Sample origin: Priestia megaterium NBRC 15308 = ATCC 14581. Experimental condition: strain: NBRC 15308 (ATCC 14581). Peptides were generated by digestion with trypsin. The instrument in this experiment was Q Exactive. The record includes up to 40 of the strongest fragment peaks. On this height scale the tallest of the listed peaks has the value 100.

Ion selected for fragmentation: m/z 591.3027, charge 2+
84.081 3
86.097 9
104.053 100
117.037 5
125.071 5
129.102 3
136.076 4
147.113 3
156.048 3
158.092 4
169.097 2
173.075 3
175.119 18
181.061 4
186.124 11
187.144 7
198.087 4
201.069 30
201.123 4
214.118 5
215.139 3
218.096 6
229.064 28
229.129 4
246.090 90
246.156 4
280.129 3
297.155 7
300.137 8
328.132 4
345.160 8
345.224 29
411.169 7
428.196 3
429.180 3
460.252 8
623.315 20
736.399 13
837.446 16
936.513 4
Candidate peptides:
- MNVTIYDVAR, probability 0.99
Formula: C51H84N14O16S; Calculated mass: 1180.5910 Da; Error: -0.2 ppm; Bond coverage: 8 of 9; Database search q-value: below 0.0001; Precursor neutral mass: 1180.591 Da; Residues whose order the peaks leave open: M1-N2
Fragment annotation: 175.119: y1; 246.156: y2; 345.224: y3; 460.252: y4; 623.315: y5; 736.399: y6; 837.446: y7; 936.513: y8; 246.090: b2; 345.160: b3; 158.092: y1-NH3; 229.129: y2-NH3; 229.064: b2-NH3; 328.132: b3-NH3; 428.196: b4-H2O; 429.180: b4-NH3; 218.096: a2; 186.124: NV-CO internal; 187.144: TI-CO internal; 201.123: VT internal; 214.118: NV internal; 215.139: TI internal; 86.097: imm L/I; 104.053: imm M; 136.076: imm Y